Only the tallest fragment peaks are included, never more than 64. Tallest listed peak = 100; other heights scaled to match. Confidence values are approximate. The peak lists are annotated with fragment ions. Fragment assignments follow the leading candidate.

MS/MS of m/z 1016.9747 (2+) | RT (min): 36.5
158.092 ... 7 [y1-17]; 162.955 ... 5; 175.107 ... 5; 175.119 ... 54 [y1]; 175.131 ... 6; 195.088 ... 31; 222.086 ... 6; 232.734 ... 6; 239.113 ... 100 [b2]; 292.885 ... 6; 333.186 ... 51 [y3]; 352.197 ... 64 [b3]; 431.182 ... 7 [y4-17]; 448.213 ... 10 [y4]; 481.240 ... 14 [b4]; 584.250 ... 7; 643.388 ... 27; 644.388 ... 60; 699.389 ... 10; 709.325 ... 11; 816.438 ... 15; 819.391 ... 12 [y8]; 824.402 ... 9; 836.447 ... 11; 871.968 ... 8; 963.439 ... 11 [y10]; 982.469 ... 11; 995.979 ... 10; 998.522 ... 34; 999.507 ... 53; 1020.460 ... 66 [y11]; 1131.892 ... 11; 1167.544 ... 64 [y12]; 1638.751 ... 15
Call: THLENN(+0.98)RFGGSGSQVDSAR - 0.60; THLEN(+0.98)NRFGGSGSQVDSAR - 0.25; THLENNRFGGSGSQVDSAR at M+1 - 0.05; THLENNR(+0.98)FGGSGSQVDSAR - 0.05
Source protein: 26S proteasome non-ATPase regulatory subunit 2 (PSMD2, Q13200) | Residues: 351-369 | Organism: Homo sapiens | Measured neutral mass: 2031.935 Da

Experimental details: The sample was taken from Homo sapiens. enzyme=trypsin. The peptide ions were fragmented by HCD.